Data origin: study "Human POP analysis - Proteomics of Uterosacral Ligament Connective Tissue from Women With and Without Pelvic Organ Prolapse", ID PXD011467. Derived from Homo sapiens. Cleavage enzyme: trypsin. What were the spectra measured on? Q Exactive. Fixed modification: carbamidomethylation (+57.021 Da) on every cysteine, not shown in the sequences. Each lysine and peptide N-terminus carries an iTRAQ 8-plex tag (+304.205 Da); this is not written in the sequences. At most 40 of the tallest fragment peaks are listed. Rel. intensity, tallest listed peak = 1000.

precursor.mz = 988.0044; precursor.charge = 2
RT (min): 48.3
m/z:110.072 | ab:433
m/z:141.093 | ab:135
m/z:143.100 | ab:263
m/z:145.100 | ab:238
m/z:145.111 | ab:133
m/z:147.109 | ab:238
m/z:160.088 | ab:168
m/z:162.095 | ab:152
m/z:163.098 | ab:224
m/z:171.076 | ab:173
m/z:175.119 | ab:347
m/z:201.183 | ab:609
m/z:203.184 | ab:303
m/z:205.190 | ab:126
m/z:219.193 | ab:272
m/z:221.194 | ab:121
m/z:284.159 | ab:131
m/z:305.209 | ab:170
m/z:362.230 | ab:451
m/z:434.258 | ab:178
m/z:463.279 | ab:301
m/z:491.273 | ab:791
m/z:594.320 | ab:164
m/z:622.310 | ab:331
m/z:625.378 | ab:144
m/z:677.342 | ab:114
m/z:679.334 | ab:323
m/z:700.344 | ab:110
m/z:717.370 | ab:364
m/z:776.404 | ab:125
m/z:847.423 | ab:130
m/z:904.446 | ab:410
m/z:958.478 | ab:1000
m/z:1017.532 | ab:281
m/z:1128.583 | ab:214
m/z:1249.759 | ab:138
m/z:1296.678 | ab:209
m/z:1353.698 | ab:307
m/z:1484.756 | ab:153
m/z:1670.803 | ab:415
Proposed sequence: GEMGPAGIP[Oxidation]GAPGLM[Oxidation]GAR 98%
Modifications: oxidation on P9 and oxidation on M15 | Formula: C76[13C]7H139N24[15N]O26S2 | Calculated monoisotopic mass: 1973.9970 Da | Share of listed intensity explained: 59% | Backbone bonds with an ion: 10 of 17 | From protein: Collagen alpha-1(III) chain (COL3A1, P02461) | Precursor neutral mass: 1973.994 Da | Residues the ladder does not order: P9-A11, P12-A17
Peak labels:
int(P[Oxidation]G) 171.076
y1 175.119
int(GIP[Oxidation]) 284.159
b1 362.230
a2 463.279
b2 491.273
a3 594.320
b3 622.310
y15²⁺ 677.342
b4 679.334
y7-NH3 700.344
y7 717.370
b5 776.404
b6 847.423
b7 904.446
y10 958.478
b8 1017.532
y12 1128.583
y14 1296.678
y15 1353.698
y16 1484.756